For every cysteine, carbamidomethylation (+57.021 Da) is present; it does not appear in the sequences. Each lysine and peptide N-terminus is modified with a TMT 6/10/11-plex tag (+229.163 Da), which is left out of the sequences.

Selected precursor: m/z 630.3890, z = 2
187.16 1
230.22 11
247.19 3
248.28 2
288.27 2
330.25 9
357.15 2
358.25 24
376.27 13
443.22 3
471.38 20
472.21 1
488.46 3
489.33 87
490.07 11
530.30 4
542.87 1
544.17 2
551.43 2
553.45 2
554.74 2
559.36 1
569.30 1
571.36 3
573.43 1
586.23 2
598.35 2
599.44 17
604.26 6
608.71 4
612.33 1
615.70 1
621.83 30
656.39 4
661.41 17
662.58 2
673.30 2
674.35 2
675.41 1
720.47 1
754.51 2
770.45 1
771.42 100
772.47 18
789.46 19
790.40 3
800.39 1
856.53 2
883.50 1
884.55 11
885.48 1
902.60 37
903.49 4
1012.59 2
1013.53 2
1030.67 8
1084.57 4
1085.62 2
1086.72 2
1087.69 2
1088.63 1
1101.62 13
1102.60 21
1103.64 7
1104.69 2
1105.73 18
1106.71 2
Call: QLQGDLK
How sure: 0.99
Precursor error: -1.3 ppm; Explained intensity: 64%; Backbone bonds with an ion: 6 of 6; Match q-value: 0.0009; From protein: Zinc finger CCCH-type with G patch domain-containing protein (ZGPAT, Q8N5A5); Taxon: Homo sapiens; Observed mass: 1258.763 Da; Order not fixed by the main ion series: none
Peak assignments: 330.25 [a1]; 358.25 [b1]; 376.27 [y1]; 471.38 [b2 or y2-H2O]; 489.33 [y2]; 571.36 [a3]; 599.44 [b3]; 604.26 [y3]; 656.39 [b4]; 661.41 [y4]; 662.58 [y4 M+1]; 771.42 [b5]; 789.46 [y5]; 790.40 [y5 M+1]; 884.55 [b6]; 885.48 [b6 M+1]; 902.60 [y6]; 903.49 [y6 M+1]

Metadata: This sample is of Homo sapiens origin. The sample: fraction: 2. The protease used was trypsin. Setup: Orbitrap Fusion Lumos, CID. Fragment tolerance: 0.5 m/z.